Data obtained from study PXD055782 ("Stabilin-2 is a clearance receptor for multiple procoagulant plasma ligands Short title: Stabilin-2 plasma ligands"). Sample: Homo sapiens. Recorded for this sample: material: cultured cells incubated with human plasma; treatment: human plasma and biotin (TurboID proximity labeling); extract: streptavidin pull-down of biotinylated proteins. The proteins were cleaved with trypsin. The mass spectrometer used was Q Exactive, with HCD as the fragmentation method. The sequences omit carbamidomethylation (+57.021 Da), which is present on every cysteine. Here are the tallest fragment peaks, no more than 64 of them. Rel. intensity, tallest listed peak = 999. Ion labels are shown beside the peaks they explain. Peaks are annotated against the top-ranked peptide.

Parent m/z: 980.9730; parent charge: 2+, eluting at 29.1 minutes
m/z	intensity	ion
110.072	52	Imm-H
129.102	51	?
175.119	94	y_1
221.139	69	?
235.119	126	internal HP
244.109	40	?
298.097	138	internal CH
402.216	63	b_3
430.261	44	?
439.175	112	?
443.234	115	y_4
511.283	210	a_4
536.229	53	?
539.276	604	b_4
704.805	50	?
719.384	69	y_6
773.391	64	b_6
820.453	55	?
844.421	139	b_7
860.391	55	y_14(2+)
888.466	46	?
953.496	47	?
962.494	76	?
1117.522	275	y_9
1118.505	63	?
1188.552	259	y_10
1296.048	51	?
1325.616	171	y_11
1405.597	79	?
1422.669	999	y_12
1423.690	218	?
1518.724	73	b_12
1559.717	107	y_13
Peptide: KICHPHAHCTYLGPNR (confidence 0.99)
Elemental formula: C84H129N29O22S2; Calculated monoisotopic mass: 1959.9308 Da; Bond coverage: 9 of 15; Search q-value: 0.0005; From protein: Stabilin-2 (STAB2, Q8WWQ8); Taxon: Homo sapiens; Precursor neutral mass: 1959.931 Da; Residues whose order the peaks leave open: K1-I2, H8-T10, Y11-L12, G13-N15